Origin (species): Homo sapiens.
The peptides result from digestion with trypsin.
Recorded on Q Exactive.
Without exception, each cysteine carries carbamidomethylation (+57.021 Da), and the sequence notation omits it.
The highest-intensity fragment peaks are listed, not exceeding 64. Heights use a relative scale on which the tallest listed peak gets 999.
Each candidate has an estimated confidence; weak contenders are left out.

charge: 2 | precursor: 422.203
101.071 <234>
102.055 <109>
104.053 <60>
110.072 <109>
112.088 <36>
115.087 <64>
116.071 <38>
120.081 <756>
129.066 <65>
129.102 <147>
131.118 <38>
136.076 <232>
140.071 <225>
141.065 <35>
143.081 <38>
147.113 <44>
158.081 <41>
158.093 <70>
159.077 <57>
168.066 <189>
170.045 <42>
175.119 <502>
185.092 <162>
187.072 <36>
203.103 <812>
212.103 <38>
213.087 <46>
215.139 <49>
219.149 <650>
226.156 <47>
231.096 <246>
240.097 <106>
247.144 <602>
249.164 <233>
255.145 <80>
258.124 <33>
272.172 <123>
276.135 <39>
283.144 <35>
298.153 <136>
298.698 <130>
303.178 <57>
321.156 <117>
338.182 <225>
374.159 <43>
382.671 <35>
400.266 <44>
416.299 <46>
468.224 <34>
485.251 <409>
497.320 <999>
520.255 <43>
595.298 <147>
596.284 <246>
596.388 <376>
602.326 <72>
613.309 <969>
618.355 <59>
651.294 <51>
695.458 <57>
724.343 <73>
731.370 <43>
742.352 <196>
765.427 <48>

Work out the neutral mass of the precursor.
842.391 Da, which is the difference m/z − 1.00728 multiplied by 2.

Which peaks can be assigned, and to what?
613.31 y5
203.10 a2
120.08 immonium F
175.12 y1
485.25 y3
596.28 y5-17
231.10 b2
101.07 internal-GA-28
136.08 immonium Y
338.18 y2
742.35 y6
321.16 y2-17
102.06 immonium E
724.34 y6-18
158.09 y1-17
129.07 internal-GA
159.08 internal-EG-28
213.09 b2-18
276.14 internal-GAF
112.09 immonium R-17
187.07 internal-EG
468.22 y3-17

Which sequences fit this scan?
TEGAFYR (confidence 0.99)